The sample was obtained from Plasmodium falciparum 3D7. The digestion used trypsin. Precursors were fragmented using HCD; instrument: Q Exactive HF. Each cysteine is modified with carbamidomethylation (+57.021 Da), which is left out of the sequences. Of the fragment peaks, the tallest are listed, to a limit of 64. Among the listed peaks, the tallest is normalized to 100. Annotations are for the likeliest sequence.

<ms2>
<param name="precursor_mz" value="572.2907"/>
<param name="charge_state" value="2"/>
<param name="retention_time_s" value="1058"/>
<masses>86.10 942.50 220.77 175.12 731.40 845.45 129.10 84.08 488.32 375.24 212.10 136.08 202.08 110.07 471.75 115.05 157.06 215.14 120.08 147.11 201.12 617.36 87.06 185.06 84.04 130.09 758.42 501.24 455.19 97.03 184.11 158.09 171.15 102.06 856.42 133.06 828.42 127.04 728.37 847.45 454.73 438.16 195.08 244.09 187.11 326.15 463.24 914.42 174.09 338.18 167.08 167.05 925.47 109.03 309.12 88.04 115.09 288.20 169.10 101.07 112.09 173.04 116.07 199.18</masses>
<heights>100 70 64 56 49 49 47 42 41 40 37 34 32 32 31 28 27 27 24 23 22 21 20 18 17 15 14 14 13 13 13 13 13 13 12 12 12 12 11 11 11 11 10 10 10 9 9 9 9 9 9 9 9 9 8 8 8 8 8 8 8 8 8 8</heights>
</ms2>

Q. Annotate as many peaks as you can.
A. 84.04 = immonium E-H2O | 86.10 = immonium L/I | 87.06 = immonium N | 102.06 = immonium E | 112.09 = immonium R-NH3 | 158.09 = y1-NH3 | 174.09 = a2 | 175.12 = y1 | 184.11 = internal NP-CO | 185.06 = b2-NH3 | 201.12 = internal IS | 202.08 = b2 | 212.10 = internal NP | 244.09 = internal NE | 288.20 = y2 | 326.15 = internal NPN | 375.24 = y3 | 455.19 = internal PNNE | 463.24 = y8-NH3^2+ | 471.75 = y8^2+ | 488.32 = y4 | 617.36 = y5 | 731.40 = y6 | 828.42 = y7-NH3 | 845.45 = y7 | 925.47 = y8-NH3 | 942.50 = y8

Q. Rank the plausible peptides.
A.
1) SNPNNEISLR (0.99)

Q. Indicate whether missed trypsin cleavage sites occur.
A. Count: 0.